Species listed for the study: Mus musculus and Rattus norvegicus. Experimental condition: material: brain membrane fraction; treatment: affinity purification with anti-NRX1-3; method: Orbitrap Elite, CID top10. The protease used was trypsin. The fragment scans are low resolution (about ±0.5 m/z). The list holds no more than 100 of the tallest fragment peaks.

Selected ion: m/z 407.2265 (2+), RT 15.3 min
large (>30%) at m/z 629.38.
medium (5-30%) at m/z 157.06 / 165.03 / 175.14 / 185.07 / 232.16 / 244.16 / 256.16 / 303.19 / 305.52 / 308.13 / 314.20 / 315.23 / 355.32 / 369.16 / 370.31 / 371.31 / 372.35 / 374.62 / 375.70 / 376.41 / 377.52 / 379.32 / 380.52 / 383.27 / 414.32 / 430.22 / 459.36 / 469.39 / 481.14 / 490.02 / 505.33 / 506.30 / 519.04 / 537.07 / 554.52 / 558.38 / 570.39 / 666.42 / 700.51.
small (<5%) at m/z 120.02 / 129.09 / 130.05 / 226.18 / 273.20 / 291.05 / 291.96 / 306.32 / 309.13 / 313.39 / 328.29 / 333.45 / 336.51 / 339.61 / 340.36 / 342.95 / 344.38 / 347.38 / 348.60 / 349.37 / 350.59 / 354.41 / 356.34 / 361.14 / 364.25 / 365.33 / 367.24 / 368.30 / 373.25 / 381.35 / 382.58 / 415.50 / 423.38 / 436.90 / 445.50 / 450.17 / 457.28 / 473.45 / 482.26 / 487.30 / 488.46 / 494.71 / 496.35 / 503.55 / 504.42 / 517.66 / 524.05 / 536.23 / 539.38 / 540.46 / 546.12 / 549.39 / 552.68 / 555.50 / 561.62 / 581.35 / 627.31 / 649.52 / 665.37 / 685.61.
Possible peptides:
* LAAQGEPK 0.99
Modifications: none; Precursor mass error: -0.9 ppm; Bond coverage: 5 of 7; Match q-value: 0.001; Neutral mass: 812.438 Da; Order not shown by the fragments: G5-E6, P7-K8
Assigned peaks:
m/z 244.16: y2 +PK
m/z 430.22: y4 +GE
m/z 558.38: y5 +Q
m/z 629.38: y6 +A
m/z 700.51: y7 +A
m/z 185.07: b2 +LA
m/z 256.16: b3 +A
m/z 570.39: b6 +QGE
m/z 226.18: y2-18
m/z 367.24: b4-17
m/z 157.06: a2